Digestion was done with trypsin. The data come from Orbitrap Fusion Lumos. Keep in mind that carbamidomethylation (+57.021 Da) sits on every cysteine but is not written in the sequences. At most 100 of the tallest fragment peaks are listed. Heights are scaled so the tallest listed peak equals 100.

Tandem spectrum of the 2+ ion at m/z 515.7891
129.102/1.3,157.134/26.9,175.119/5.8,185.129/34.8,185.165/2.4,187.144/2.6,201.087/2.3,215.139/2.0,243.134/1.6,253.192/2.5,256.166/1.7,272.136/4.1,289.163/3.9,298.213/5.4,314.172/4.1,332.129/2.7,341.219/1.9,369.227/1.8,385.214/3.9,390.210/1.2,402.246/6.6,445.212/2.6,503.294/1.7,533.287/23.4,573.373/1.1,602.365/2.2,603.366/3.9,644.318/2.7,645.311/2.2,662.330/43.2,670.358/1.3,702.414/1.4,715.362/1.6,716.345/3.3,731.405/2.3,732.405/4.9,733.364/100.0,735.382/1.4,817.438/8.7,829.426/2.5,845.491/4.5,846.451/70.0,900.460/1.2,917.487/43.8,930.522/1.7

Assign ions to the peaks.
157.13 a(2), 175.12 y(1), 185.13 b(2), 201.09 internal AE, 256.17 internal AIA, 272.14 y(2)-17, 289.16 y(2), 298.21 b(3), 314.17 internal IAE, 332.13 internal AEM, 402.25 y(3), 445.21 internal IAEM, 533.29 y(4), 644.32 y(5)-18, 662.33 y(5), 715.36 y(6)-18, 716.35 y(6)-17, 733.36 y(6), 829.43 y(7)-17, 846.45 y(7), 900.46 y(8)-17, 917.49 y(8)

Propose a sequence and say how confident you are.
IAIAEMINR
Probability correct: 99%
Likely co-fragmented peptide: VLDELTLAR, charge 2, m/z 515.30; its peaks: 573.37 y(5), 702.41 y(6), 817.44 y(7), 930.52 y(8)